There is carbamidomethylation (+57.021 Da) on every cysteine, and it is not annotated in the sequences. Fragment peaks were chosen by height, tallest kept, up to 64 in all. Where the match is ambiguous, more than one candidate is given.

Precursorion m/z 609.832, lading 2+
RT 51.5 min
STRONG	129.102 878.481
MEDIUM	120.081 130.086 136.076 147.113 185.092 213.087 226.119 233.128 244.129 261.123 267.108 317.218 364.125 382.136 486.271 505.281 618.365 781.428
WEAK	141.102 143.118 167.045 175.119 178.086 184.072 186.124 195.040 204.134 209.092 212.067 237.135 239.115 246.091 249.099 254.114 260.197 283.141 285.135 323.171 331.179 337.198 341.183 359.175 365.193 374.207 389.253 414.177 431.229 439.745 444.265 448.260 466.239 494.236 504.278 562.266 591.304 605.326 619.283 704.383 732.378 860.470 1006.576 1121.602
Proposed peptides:
- PDKPYLGMGLK: 99%
Calculated monoisotopic mass: 1217.6478 Da; Backbone bonds with an ion: 10 of 10; Termini: one end was not made by the enzyme; Residues the ladder does not order: none
Assignments: y1-H2O 129.102 | y1-NH3 130.086 | Imm-Y 136.076 | y1 147.113 | a2 185.092 | b2 213.087 | int. GMG 246.091 | y2 260.197 | y3 317.218 | b3-H2O 323.171 | b3 341.183 | int. LGMG 359.175 | int. PYL 374.207 | y4-NH3 431.229 | y8++ 439.745 | y4 448.260 | y5 505.281 | int. PYLGM 562.266 | y6 618.365 | y7 781.428 | y8 878.481 | y9 1006.576 | y10 1121.602

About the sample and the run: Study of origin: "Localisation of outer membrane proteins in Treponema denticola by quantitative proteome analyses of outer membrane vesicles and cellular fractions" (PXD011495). Sampled organism(s): Treponema denticola ATCC 35405. Experimental condition: strain: ATCC 35405. Proteins were proteolysed with trypsin. MS/MS acquired on Q Exactive.